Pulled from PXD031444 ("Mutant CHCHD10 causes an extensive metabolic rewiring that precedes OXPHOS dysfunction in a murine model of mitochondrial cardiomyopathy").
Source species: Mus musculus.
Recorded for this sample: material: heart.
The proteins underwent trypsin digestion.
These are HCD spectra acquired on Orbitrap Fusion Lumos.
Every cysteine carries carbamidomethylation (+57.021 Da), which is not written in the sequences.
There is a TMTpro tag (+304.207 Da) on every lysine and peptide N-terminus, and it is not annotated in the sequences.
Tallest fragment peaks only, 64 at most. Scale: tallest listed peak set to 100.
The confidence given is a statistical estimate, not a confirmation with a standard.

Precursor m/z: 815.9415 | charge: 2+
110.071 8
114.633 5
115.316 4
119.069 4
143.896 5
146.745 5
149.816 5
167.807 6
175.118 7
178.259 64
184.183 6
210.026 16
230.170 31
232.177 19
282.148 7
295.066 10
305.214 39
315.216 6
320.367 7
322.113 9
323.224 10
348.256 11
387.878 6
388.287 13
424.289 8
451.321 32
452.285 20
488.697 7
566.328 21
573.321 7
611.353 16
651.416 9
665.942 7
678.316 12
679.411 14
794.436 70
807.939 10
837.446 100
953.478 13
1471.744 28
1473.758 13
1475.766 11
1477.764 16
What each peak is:
| m/z | ion |
|---|---|
| 451.321 | y1 +K |
| 611.353 | y2 +C |
| 837.446 | y4 +PE |
| 452.285 | b1 +F |
| 566.328 | b2 +N |
| 679.411 | b3 +L |
| 794.436 | b4 +D |
| 424.289 | a1 |
| 651.416 | a3 |
| 305.214 | intact tag |
Sequence: FNLDPECK
Probability correct: 99%
PTMs: only the fixed ones; Error: +0.2 ppm; Protein match: ATP-binding cassette sub-family C member 9 (Abcc9, P70170); Residues: 1402-1409; Taxon: Mus musculus; Neutral mass: 1629.868 Da